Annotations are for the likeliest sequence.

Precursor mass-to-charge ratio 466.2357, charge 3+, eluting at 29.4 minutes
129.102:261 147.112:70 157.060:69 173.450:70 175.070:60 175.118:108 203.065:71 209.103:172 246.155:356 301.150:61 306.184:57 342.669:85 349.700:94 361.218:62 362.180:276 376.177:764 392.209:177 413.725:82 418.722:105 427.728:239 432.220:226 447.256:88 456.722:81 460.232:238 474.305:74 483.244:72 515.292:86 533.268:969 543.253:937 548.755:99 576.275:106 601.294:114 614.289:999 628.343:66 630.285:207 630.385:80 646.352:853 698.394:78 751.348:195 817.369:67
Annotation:
y1 +R 175.118
y2 +A 246.155
y4 +GE 432.220
y5 +T 533.268
y6 +L 646.352
y7^2 +H 392.209
y8^2 +A 427.728
b5 543.253
b6 +A 614.289
b7 +H 751.348
b7^2 376.177
b9^2 +LT 483.244
b11^2 +GE 576.275
y6-H2O 628.343
y8-H2O^2 418.722
parent-H2O^3 460.232
internal-SD-CO 175.070
internal-SD 203.065
internal-AH 209.103
Candidate: RSPSDAHLTGEAR 99%
Chemical formula: C56H93N21O21 | Monoisotopic mass: 1395.6855 Da | Mass error: -0.2 ppm | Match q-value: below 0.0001 | Protein: Oxidoreductase, aldo/keto reductase family protein (CLOSTASPAR_03011, C0D174) | Position in protein: 283-295 | Taxon: [Clostridium] asparagiforme

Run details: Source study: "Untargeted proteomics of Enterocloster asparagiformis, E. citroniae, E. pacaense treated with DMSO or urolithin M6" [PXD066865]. Sample conditions: material: cell lysate; treatment: vehicle (DMSO); time: 4 h. The digest was prepared with trypsin. The peptides were measured on Orbitrap Fusion.